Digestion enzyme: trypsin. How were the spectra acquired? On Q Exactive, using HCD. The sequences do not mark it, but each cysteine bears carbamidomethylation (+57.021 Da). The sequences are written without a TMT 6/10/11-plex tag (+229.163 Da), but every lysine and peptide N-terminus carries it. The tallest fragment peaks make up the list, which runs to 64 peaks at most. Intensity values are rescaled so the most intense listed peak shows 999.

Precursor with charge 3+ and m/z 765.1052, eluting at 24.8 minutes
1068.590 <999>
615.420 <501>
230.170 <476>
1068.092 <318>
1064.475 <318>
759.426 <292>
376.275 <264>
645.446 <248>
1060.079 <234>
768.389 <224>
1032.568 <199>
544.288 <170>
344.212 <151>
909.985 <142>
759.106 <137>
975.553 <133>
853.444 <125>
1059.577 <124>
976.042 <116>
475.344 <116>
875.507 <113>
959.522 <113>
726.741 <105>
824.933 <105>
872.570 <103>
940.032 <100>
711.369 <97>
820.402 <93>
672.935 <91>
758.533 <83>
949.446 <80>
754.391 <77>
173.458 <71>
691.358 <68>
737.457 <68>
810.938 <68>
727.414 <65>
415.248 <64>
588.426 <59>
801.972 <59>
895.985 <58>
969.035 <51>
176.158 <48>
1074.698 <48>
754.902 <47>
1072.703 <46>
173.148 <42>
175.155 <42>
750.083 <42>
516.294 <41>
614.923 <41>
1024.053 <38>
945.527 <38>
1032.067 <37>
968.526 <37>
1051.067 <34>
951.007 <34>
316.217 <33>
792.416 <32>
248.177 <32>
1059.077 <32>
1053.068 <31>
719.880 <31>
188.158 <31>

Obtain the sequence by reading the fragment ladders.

For precursor m/z 765.1052 and charge 3+: neutral mass 2292.294 Da.

From a start of water plus a proton (19.018), the y ions read from the C-terminal end:
y1 376.275: +357.257 = K(+229.16)
y2 475.344: +99.069 = V
y3 588.426: +113.082 = L/I
y4 645.446: +57.020 = G
y5 758.533: +113.087 = L/I
y6 872.570: +114.037 = N
The last y ion falls 1420.73 short of MH+, which corresponds to residues not identified by this step

Reading the b ions from the N-terminus, with a proton (1.007) as the start:
b1 344.212: +343.205 = N with the terminal +229.16
b2 415.248: +71.036 = A
b3 544.288: +129.040 = E
b4 691.358: +147.070 = F
b5 820.402: +129.044 = E
b6 949.446: +129.044 = E
b7 1064.475: +115.029 = D

Across the two ladders, b 1064.475 to the complement of y 872.570: 357.26 = K(+229.16)

We match the spectrum to NAEFEEDKNLGLVK, calculated mass 2292.293 Da. The masses do not tell L from I, so that choice is not read from the ladders.

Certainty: secure, 99%
Peaks accounted for:
* 615.420 = y7^2
* 230.170 = tag ion
* 1064.475 = b7
* 759.426 = prec-17^3
* 376.275 = y1
* 645.446 = y4
* 768.389 = b9^2
* 544.288 = b3
* 344.212 = b1
* 909.985 = b12^2
* 759.106 = prec-18^3
* 975.553 = y13^2
* 853.444 = b11^2
* 475.344 = y2
* 875.507 = y11^2
* 959.522 = b13^2
* 824.933 = b10^2
* 872.570 = y6
* 940.032 = y12^2
* 711.369 = b8^2
* 820.402 = b5
* 672.935 = y8^2
* 758.533 = y5
* 949.446 = b6
* 691.358 = b4
* 737.457 = y9^2
* 415.248 = b2
* 588.426 = y3
* 801.972 = y10^2
* 516.294 = a3
* 951.007 = b13-17^2
* 316.217 = a1